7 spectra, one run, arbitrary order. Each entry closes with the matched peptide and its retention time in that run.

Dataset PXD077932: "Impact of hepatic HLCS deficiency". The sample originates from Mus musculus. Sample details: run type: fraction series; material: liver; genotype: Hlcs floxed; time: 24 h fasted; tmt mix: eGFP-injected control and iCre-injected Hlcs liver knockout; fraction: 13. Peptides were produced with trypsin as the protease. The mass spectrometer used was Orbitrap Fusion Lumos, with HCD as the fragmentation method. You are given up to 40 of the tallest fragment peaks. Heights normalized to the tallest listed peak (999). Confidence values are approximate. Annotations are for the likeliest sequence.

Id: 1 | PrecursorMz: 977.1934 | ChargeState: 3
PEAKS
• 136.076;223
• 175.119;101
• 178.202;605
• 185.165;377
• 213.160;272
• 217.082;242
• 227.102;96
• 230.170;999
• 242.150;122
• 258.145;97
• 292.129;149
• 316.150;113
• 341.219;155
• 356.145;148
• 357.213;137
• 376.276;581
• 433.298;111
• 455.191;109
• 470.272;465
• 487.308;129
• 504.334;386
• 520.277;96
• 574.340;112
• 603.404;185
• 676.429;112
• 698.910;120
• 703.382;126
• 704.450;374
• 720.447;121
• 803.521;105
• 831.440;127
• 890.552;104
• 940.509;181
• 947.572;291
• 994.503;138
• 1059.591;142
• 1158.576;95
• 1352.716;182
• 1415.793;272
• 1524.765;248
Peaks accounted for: cleaved tag at 230.17, y1 at 376.28, y2 at 504.33, y4 at 704.45, y7 at 947.57, y11 at 1415.79, Imm-Y at 136.08, y3 at 603.40, internal PEE at 356.15, y15(2+) at 1059.59, internal LGSV at 357.21, y2-NH3 at 487.31, internal ESEK(tmt) at 703.38, internal SEK(tmt) at 574.34, internal YYQ at 455.19, y5 at 803.52, y6 at 890.55, internal LGS at 258.15
Possible sequences:
#1 (tmt)-QYYQESEK(tmt)PEELGSVTVQK(tmt), 0.99
Recorded at 56.2 min

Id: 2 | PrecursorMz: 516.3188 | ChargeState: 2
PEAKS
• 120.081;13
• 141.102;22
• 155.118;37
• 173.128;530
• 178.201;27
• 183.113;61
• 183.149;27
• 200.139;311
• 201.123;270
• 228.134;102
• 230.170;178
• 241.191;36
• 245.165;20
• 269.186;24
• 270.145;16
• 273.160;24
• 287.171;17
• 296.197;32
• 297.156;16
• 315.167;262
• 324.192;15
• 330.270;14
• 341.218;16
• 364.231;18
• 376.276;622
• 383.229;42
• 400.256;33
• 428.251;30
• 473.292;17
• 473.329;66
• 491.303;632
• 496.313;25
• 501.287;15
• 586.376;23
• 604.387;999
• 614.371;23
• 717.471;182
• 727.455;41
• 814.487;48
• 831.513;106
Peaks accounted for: y3 at 604.39, y2 at 491.30, y1 at 376.28, a2 at 173.13, internal LN-CO at 200.14, b2 at 201.12, b3 at 315.17, y4 at 717.47, cleaved tag at 230.17, y5 at 831.51, internal LN at 228.13, b2-H2O at 183.11, y5-NH3 at 814.49, a4 at 400.26, b4 at 428.25, y3-H2O at 586.38, a3 at 287.17, y2-H2O at 473.29, internal LNI at 341.22, b3-H2O at 297.16
Possible sequences:
#1 SLNILDK(tmt), 0.98
Recorded at 53.9 min

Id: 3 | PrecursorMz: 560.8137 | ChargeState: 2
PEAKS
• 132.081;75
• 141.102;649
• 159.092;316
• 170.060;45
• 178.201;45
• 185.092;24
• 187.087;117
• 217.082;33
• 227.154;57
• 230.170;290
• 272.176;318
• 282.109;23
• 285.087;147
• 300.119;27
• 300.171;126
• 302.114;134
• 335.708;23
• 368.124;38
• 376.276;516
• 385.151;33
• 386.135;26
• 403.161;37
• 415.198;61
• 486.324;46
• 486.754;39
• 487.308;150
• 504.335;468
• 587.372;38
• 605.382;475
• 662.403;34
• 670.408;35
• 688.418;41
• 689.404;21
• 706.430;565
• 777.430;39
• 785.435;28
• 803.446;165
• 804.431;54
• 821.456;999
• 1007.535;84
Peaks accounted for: y5 at 821.46, y4 at 706.43, y1 at 376.28, y3 at 605.38, y2 at 504.34, a2 at 272.18, Imm-W at 159.09, cleaved tag at 230.17, y5-H2O at 803.45, y2-NH3 at 487.31, internal WD at 302.11, b2 at 300.17, y6 at 1007.54, b3 at 415.20, y5-NH3 at 804.43, y2-H2O at 486.32, y4-H2O at 688.42, y3-H2O at 587.37, internal WDT at 403.16, internal DT at 217.08, internal WDT-H2O at 385.15, y4-NH3 at 689.40
Possible sequences:
#1 IWDTTQK(tmt), 0.99
Recorded at 35.5 min

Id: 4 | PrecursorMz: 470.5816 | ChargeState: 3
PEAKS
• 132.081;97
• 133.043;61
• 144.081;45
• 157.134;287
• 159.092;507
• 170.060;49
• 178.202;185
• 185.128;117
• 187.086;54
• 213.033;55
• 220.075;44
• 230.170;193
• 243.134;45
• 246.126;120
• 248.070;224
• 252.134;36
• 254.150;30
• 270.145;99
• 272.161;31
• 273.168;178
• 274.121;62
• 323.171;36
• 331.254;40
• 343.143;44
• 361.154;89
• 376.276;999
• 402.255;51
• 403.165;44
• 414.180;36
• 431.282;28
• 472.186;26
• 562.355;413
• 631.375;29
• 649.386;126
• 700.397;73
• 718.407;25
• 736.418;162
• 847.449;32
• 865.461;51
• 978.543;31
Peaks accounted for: y1 at 376.28, Imm-W at 159.09, y2 at 562.36, a2 at 157.13, internal SC(cam) at 248.07, cleaved tag at 230.17, y2-NH3(2+) at 273.17, y4 at 736.42, y3 at 649.39, internal C(cam)L-CO at 246.13, b2 at 185.13, internal LSC(cam) at 361.15, internal C(cam)L at 274.12, Imm-C(cam) at 133.04, y5 at 865.46, internal LE at 243.13, internal C(cam)LE at 403.17, internal LSC(cam)-H2O at 343.14, internal SC(cam)-CO at 220.08, b4-H2O at 414.18, y5-H2O at 847.45, y6 at 978.54, b3 at 272.16, b3-H2O at 254.15, y3-H2O at 631.38, y4-H2O at 718.41
Possible sequences:
#1 ALSC(cam)LESSWK(tmt), 0.99
Recorded at 55.3 min

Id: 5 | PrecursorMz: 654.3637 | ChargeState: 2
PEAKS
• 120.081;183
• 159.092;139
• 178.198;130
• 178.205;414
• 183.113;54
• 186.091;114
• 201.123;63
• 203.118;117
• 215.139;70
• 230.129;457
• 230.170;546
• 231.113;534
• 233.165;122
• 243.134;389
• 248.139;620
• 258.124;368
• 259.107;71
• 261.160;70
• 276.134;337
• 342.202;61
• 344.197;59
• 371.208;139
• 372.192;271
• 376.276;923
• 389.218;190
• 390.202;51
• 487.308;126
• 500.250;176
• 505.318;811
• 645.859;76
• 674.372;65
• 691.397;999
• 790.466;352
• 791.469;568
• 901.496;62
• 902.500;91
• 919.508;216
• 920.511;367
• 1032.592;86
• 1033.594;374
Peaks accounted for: y3 at 691.40, y1 at 376.28, y2 at 505.32, a2 at 248.14, cleaved tag at 230.17, internal LE at 243.13, b2-H2O at 258.12, y4 at 790.47, b2 at 276.13, b3-NH3 at 372.19, y5 at 919.51, b3 at 389.22, Imm-F at 120.08, b4-H2O at 500.25, Imm-W at 159.09, b3-H2O at 371.21, y2-H2O at 487.31, internal FL-CO at 233.17, y6 at 1032.59, b2-NH3 at 259.11, internal LE-CO at 215.14, internal FL at 261.16, y3-NH3 at 674.37, y5-H2O at 901.50, internal LEV at 342.20, internal FLE at 390.20
Possible sequences:
#1 QFLEVWEK(tmt), 0.99
Recorded at 62.4 min

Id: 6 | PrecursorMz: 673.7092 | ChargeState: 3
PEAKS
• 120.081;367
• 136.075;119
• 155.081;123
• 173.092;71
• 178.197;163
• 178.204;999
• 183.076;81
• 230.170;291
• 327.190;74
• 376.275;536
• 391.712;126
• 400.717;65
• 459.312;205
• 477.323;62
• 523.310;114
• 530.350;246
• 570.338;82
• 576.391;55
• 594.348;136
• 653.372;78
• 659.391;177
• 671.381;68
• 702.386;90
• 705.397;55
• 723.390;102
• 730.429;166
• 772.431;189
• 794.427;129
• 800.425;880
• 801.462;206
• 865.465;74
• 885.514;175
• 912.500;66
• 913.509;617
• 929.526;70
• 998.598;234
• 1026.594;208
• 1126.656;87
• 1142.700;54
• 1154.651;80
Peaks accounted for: b8 at 800.43, b9 at 913.51, y1 at 376.28, b2-NH3(2+) at 120.08, cleaved tag at 230.17, y3-CH4SO at 530.35, a10 at 998.60, b10 at 1026.59, y6-CH4SO at 801.46, y2-CH4SO at 459.31, a8 at 772.43, y4-CH4SO at 659.39, a9 at 885.51, y5-CH4SO at 730.43, y3 at 594.35, y5 at 794.43, b8-H2O(2+) at 391.71, y2 at 523.31, y4 at 723.39, a11 at 1126.66, b6 at 570.34, b11 at 1154.65, b7-H2O at 653.37, y6 at 865.47, b7-H2O(2+) at 327.19, y7-CH4SO at 929.53, b7 at 671.38, b8(2+) at 400.72
Possible sequences:
#1 RVAGSVTELIQAAEAM(ox)K(tmt), 0.99
Recorded at 63.4 min

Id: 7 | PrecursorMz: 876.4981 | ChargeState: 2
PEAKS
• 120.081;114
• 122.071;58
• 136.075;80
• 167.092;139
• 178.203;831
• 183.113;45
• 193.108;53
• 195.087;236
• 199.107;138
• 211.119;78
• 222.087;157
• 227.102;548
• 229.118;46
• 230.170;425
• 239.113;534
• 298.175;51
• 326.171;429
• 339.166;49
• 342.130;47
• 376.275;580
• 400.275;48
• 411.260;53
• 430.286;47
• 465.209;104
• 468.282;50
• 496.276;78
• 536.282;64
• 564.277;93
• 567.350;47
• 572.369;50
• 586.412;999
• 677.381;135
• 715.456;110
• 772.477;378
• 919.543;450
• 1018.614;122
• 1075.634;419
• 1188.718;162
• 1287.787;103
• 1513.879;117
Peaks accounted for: y3 at 586.41, y1 at 376.28, internal PE at 227.10, b2 at 239.11, y6 at 919.54, internal PEV at 326.17, cleaved tag at 230.17, y8 at 1075.63, y5 at 772.48, y9 at 1188.72, internal PE-CO at 199.11, y7 at 1018.61, y12 at 1513.88, Imm-F at 120.08, y4 at 715.46, b4 at 465.21, y10 at 1287.79, b5 at 564.28, internal PEVIG at 496.28, a2 at 211.12, a5 at 536.28, internal EV at 229.12
Possible sequences:
#1 THPEVIGVFGEPLK(tmt), 0.99
Recorded at 59.2 min